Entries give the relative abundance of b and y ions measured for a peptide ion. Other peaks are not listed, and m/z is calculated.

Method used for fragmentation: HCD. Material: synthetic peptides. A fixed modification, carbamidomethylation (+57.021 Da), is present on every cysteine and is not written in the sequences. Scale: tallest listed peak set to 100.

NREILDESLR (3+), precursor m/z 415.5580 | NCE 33
175.119	59	y1
200.601	2	b3^2
271.151	19	b2
288.203	12	y2
310.156	1	y5^2
375.235	52	y3
400.194	98	b3
504.278	52	y4
513.278	100	b4
619.305	94	y5
626.362	10	b5
732.389	10	y6
741.389	12	b6
870.432	2	b7

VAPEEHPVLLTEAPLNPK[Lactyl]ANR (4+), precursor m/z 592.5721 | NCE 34
171.113	17	b2
175.119	7	y1
268.166	1	b3
289.162	4	y2
329.188	41	y5^2
360.199	16	y3
380.685	1	b7^2
386.209	5	y6^2
397.208	1	b4
486.761	1	b9^2
491.277	8	y8^2
526.796	2	y9^2
543.303	2	b10^2
560.315	11	y4
593.827	1	b11^2
657.368	100	y5
663.310	4	b6
693.867	1	b13^2
760.362	3	b7
771.411	41	y6
859.431	3	b8
884.495	9	y7
972.515	6	b9
981.548	21	y8
1050.558	1	y18^2
1052.585	3	y9
1085.599	8	b10
1181.627	1	y10
1186.647	2	b11
1282.675	1	y11
1315.689	2	b12
1386.726	6	b13

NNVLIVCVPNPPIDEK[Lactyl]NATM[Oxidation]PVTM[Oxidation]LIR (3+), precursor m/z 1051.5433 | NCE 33
175.119	49	y1
229.093	51	b2
288.203	14	y2
325.189	12	y5^2
328.162	100	b3
401.287	8	y3
441.246	38	b4
554.330	13	b5
649.370	9	y5
653.398	6	b6
845.491	44	y7
992.527	6	y8
1009.550	15	b9
1015.518	13	y17^2
1081.052	26	b19^2
1093.574	7	y9
1278.654	6	y11